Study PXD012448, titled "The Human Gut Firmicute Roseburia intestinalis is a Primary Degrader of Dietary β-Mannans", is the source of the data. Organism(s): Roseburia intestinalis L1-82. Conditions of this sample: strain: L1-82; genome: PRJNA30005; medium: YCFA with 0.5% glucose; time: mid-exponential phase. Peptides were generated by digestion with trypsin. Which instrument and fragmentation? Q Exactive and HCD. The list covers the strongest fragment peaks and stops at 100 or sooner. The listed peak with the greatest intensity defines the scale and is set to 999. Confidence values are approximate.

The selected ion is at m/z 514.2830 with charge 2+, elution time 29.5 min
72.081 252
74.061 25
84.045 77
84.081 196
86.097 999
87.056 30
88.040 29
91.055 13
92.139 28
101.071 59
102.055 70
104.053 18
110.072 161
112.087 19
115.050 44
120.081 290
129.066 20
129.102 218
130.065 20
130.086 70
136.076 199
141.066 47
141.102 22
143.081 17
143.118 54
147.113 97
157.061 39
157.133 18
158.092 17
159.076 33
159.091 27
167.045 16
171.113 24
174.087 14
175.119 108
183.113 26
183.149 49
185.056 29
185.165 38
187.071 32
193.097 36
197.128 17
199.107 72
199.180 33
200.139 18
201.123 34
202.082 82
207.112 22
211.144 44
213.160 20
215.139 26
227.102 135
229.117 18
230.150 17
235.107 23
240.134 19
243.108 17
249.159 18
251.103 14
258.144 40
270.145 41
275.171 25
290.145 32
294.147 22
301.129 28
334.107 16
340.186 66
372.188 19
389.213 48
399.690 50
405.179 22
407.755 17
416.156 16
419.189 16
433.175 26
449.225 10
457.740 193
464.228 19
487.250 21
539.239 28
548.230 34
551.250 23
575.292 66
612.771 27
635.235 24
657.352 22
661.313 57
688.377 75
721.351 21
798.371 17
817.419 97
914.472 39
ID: LPELWNQK
Assignment confidence: 0.99
Also possible: nothing close
Monoisotopic mass: 1026.5498 Da | Mass error: +1.6 ppm | Explained intensity: 48% | Cleavages seen: 7 of 7 | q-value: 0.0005 | Organism: Roseburia intestinalis | Order taken from the database: none
Fragment matches: y1 = 147.113, y2 = 275.171, y3 = 389.213, y4 = 575.292, y5 = 688.377, y6 = 817.419, y7 = 914.472, y7++ = 457.740, b2 = 211.144, b3 = 340.186, y1-H2O = 129.102, y1-NH3 = 130.086, y2-NH3 = 258.144, y3-NH3 = 372.188, y7-NH3++ = 449.225, a2 = 183.149, Imm-E-H2O = 84.045, Imm-K-NH3 = 84.081, Imm-L/I = 86.097, Imm-N = 87.056, Imm-Q = 101.071, Imm-E = 102.055, Imm-W = 159.091